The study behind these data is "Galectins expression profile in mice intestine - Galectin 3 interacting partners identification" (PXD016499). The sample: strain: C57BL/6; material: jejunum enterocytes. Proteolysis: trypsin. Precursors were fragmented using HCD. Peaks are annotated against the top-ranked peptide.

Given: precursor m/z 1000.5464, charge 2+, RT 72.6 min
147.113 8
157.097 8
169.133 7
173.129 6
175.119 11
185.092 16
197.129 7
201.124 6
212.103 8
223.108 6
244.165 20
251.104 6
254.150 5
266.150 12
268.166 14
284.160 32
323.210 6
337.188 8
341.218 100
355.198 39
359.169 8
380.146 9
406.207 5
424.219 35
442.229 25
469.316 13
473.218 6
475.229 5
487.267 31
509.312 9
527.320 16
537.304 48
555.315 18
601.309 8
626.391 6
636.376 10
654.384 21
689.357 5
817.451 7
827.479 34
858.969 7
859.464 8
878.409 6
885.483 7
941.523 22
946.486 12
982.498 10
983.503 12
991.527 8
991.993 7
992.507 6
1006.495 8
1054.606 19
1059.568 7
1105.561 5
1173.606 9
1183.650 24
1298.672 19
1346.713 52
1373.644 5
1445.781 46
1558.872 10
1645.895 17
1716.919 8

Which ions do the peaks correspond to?
ion	m/z
y3	341.218
y11	1346.713
b6-H2O	537.304
y12	1445.781
b4	355.198
b5-H2O	424.219
y7	827.479
b3	284.160
PNFK internal	487.267
b5	442.229
y10	1183.650
y8	941.523
b7	654.384
y2	244.165
y9	1054.606
b6	555.315
y14	1645.895
b2	185.092
a6	527.320
PVA internal	268.166
y4	469.316
b9	946.486
b3-H2O	266.150
b7-H2O	636.376
y13	1558.872
b11	1173.606
y1	147.113
y15	1716.919
a2	157.097
NP internal	212.103
b4-H2O	337.188
y15++ isotope	859.464
PNF internal	359.169
PV internal	197.129
PV-CO internal	169.133
b8	817.451
b10	1059.568
y15++	858.969
a7	626.391
SI internal	201.124
NPNF internal	473.218
SI-CO internal	173.129
y3-H2O	323.210

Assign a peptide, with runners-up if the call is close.
SPVASIVYELNPNFKPPK
Chance of being right: 0.99

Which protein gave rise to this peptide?
Asparagine--tRNA ligase, cytoplasmic (Nars1, Q8BP47), residues 379 to 396.

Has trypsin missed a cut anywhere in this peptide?
No missed cleavages.

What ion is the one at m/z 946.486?
m/z 946.486: b9, the first 9 residues (SPVASIVYE), charge 1+.

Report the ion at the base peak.
The identity of the m/z 341.218 peak is y3: the last 3 residues (PPK), charge 1+.